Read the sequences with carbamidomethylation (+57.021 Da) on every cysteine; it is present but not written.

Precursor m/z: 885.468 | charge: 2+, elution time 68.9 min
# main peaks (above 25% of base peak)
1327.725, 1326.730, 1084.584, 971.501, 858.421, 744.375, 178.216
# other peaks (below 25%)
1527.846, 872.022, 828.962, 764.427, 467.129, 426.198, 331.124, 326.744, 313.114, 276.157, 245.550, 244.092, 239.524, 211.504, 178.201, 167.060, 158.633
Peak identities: 244.092 (b2), 276.157 (y2), 313.114 (b3-18), 331.124 (b3), 426.198 (b4-18), 744.375 (y6), 858.421 (y7), 971.501 (y8), 1084.584 (y9), 1326.730 (y10), 1327.725 (y10 13C)
Top candidate: DQSLK(gg)ILNPEEIEK, firm, 99%
Modifications: a diglycine remnant of ubiquitin on K5 | Molecular formula: C76H128N20O28 | Explained intensity: 58% | Cleavages seen: 8 of 13 | Protein: Proteasome subunit alpha type-7 (PSMA7, O14818) | Taxon: Homo sapiens | Precursor neutral mass: 1768.921 Da

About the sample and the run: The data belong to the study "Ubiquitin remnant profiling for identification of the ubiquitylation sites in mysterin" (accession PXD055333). The sample derives from Homo sapiens. The sample: strain: HEK293T; material: cells; genotype: mysterin wild type overexpression; extract: K-ε-GG ubiquitin remnant peptide enrichment. The protease used was trypsin. Fragmentation was carried out by HCD, with Orbitrap Fusion Lumos as the instrument.